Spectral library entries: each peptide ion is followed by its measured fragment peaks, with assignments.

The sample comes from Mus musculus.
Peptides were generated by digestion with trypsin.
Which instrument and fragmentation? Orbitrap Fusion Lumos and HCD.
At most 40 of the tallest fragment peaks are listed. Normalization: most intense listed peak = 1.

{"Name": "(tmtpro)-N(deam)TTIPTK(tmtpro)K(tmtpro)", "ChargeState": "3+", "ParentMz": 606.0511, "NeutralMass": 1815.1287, "moz": [230.17, 305.21, 323.23, 388.29, 420.24, 433.27, 451.32, 521.29, 532.34, 541.37, 597.91, 622.34, 679.41, 683.42, 698.96, 707.43, 735.42, 756.47, 793.99, 821.01, 821.51, 828.50, 830.01, 830.51, 852.56, 921.59, 923.60, 924.60, 925.60, 1053.64, 1054.64, 1081.72, 1239.78, 1240.78, 1495.87, 1499.89, 1501.89, 1503.89, 1505.90, 1507.90], "h": [0.340, 0.174, 0.110, 0.069, 0.929, 0.065, 0.238, 0.074, 0.089, 0.560, 0.072, 0.171, 0.134, 0.067, 0.437, 0.109, 0.284, 0.098, 0.139, 0.069, 0.106, 0.271, 0.747, 1.000, 0.053, 0.086, 0.078, 0.224, 0.291, 0.075, 0.100, 0.377, 0.145, 0.157, 0.075, 0.057, 0.182, 0.195, 0.108, 0.089], "ion": ["", "cleaved tag", "", "", "b1", "", "y1", "b2", "", "y4²⁺", "y5²⁺", "b3", "", "b7²⁺", "y7²⁺", "a4", "b4", "", "", "", "", "", "", "", "", "", "", "", "", "", "", "y4", "", "", "", "", "", "", "", ""]}
Reliability: firm, 99%

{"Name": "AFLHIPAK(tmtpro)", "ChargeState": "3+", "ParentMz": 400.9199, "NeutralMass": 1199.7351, "moz": [110.07, 115.09, 120.08, 136.09, 138.07, 141.10, 164.08, 166.06, 169.10, 178.13, 178.26, 191.12, 219.11, 223.16, 230.17, 234.12, 251.15, 279.15, 305.22, 310.21, 346.22, 364.23, 380.21, 388.29, 398.22, 402.96, 419.00, 424.23, 441.26, 450.32, 451.32, 469.26, 495.27, 511.30, 522.36, 554.35, 582.34, 618.41, 619.41, 732.50], "h": [0.668, 0.035, 0.915, 0.038, 0.034, 0.074, 0.049, 0.135, 0.034, 0.057, 0.065, 0.466, 0.096, 0.423, 0.115, 0.188, 1.000, 0.063, 0.109, 0.119, 0.044, 0.309, 0.093, 0.061, 0.538, 0.058, 0.937, 0.042, 0.178, 0.031, 0.746, 0.270, 0.034, 0.048, 0.512, 0.063, 0.103, 0.037, 0.914, 0.088], "ion": ["Imm-H", "", "Imm-F", "", "", "PA-CO internal", "", "", "PA internal", "", "", "a2", "b2", "LH-CO internal", "", "", "LH internal", "", "cleaved tag", "y3²⁺", "", "LHI internal", "", "", "FLH internal", "", "", "", "a4", "", "y1", "b4", "", "FLHI internal", "y2", "a5", "b5", "", "y3", "y4"]}
Reliability: firm, 98%

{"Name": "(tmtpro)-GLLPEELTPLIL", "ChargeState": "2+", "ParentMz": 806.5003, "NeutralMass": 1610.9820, "moz": [176.16, 178.26, 178.27, 183.15, 184.07, 199.11, 211.14, 227.10, 244.44, 245.19, 293.23, 312.19, 324.23, 356.14, 407.75, 448.26, 455.32, 469.23, 472.28, 475.32, 552.27, 570.34, 572.41, 579.34, 587.40, 588.40, 604.86, 618.86, 647.56, 683.09, 693.47, 786.50, 814.50, 821.29, 943.54, 1056.63, 1113.65, 1139.67, 1157.68, 1373.41], "h": [0.037, 0.604, 0.040, 0.194, 0.038, 0.035, 0.304, 0.111, 0.031, 0.055, 0.029, 0.056, 0.090, 0.219, 0.049, 0.035, 0.083, 0.036, 0.050, 0.219, 0.067, 0.040, 0.038, 0.094, 0.052, 1.000, 0.057, 0.041, 0.033, 0.034, 0.037, 0.043, 0.187, 0.037, 0.385, 0.166, 0.040, 0.099, 0.175, 0.037], "ion": ["", "", "", "LP-CO internal", "", "TP internal", "LP internal", "PE internal", "", "y2", "", "LTP internal", "LLP internal", "PEE internal", "", "", "y4", "LPEE internal", "", "b2", "", "", "", "", "", "b3", "", "", "", "", "", "a5", "b5", "", "b6", "b7", "", "b8-H2O", "b8", ""]}
Reliability: firm, 99%